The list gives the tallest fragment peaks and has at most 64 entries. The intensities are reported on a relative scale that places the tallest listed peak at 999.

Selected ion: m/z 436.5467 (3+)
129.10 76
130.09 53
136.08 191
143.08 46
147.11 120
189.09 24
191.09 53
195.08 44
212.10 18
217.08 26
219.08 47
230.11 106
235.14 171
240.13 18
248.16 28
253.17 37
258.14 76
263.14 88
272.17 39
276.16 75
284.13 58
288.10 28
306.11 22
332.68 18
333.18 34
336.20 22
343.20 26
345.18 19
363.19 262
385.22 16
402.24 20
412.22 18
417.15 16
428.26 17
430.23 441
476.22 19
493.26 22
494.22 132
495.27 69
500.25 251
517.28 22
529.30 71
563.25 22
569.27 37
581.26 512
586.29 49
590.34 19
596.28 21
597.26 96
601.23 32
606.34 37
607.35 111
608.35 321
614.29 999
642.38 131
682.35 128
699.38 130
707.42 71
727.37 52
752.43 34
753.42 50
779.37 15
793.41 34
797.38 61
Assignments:
y1 147.11
y2 276.16
y3 363.19
y5 581.26
b3 385.22
b4 500.25
b5 614.29
b6 727.37
y1-H2O 129.10
y1-NH3 130.09
y2-H2O 258.14
y3-H2O 345.18
y4-H2O 476.22
y5-H2O 563.25
b2-NH3 253.17
b5-H2O 596.28
b5-NH3 597.26
b7-NH3 797.38
a5 586.29
a6 699.38
internal SE-CO 189.09
internal SM-CO 191.09
internal SE 217.08
internal SM 219.08
internal SMS-H2O 288.10
internal SMS 306.11
Candidate peptides:
#1 LRDDNISMSEK (almost certain, 99%)
PTMs: none
Calculated mass: 1306.6187 Da
Error: -0.3 ppm
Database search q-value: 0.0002
Measured neutral mass: 1306.618 Da
Stretches of unproven order: L1-D3, S7-M8

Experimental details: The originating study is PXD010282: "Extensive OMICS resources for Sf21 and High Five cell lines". The study covers Spodoptera frugiperda and Trichoplusia ni. Experimental condition: strain: High Five; material: cells; extract: tryptic peptides, high pH reversed-phase prefractionated; method: MaxQuant Andromeda peak list, HCD FTMS. The digesting enzyme was trypsin. Fragments with a clear isotope pattern were recalculated as singly charged ions.